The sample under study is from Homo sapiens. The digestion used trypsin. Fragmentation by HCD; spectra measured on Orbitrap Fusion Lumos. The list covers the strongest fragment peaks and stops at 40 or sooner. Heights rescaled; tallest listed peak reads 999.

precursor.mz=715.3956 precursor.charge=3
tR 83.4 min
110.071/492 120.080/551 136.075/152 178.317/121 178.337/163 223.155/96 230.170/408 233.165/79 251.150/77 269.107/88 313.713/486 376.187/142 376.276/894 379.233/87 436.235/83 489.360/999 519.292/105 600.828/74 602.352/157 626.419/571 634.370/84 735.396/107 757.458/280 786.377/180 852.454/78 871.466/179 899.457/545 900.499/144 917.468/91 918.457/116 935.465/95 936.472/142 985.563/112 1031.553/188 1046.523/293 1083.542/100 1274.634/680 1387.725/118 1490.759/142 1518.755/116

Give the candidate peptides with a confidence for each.
AGDLRDTGIFLDLMHLK[+229.1629], 99%

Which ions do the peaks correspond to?
y1 (376.276), y2 (489.360), y3 (626.419), y3++ (313.713), y4 (757.458), y4++ (379.233), y6 (985.563), y14+++ (634.370), b8 (786.377), b9 (899.457), b10 (1046.523), b12 (1274.634), b13 (1387.725), b14 (1518.755), a9 (871.466), a14 (1490.759), HL-CO internal (223.155), HL internal (251.150), MH internal (269.107), FLD internal (376.187), Imm-H (110.071), Imm-F (120.080), whole tag (230.170)